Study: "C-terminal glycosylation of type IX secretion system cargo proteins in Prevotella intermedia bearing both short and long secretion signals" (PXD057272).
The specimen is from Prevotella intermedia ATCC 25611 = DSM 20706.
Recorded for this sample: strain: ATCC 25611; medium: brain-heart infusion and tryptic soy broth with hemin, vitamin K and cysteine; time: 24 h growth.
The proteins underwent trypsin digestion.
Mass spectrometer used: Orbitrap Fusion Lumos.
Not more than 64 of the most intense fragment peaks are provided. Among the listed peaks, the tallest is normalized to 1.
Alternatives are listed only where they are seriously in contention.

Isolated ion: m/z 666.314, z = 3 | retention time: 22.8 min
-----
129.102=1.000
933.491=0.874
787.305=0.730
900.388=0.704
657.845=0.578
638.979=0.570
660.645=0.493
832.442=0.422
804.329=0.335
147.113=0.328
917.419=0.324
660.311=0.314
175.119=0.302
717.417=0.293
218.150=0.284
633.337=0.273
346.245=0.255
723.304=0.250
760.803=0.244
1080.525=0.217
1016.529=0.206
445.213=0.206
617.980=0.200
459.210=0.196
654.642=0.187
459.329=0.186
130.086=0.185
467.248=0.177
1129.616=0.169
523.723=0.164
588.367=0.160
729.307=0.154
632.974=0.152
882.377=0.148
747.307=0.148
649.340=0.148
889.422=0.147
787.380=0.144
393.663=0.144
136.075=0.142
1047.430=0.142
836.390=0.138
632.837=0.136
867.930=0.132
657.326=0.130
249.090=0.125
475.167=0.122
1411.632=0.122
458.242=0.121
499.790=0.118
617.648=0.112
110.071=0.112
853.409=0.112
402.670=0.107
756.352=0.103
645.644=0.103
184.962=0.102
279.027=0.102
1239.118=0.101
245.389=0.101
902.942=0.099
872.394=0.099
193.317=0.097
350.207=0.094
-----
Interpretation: QAM[Oxidation]REDGLM[Oxidation]TDEELKAK
Certainty: confident
Calculated mass: 1995.9241 Da | Share of listed intensity explained: 63% | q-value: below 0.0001 | Species: Prevotella intermedia | Measured neutral mass: 1995.920 Da
Labelled peaks: 129.102 (y(1)-H2O), 933.491 (y(8)), 787.305 (b(7)-NH3), 900.388 (b(8)-NH3), 660.645 (precursor-NH3³⁺), 832.442 (y(7)), 804.329 (b(7)), 147.113 (y(1)), 917.419 (b(8)), 660.311 (precursor-H2O³⁺), 717.417 (y(6)), 218.150 (y(2)), 346.245 (y(3)), 760.803 (b(13)-H2O²⁺), 1080.525 (y(9)), 1016.529 (y(9)-CH4SO), 459.210 (b(8)²⁺), 459.329 (y(4)), 130.086 (y(1)-NH3), 467.248 (y(8)²⁺), 1129.616 (y(10)-CH4SO), 523.723 (b(9)-H2O²⁺), 588.367 (y(5)), 747.307 (b(6)), 889.422 (a(8)), 393.663 (b(7)-H2O²⁺), 1047.430 (b(9)-NH3), 249.090 (int. M[Oxidation]T), 475.167 (int. TDEE), 458.242 (y(8)-H2O²⁺), 402.670 (b(7)²⁺), 350.207 (y(6)-H2O²⁺)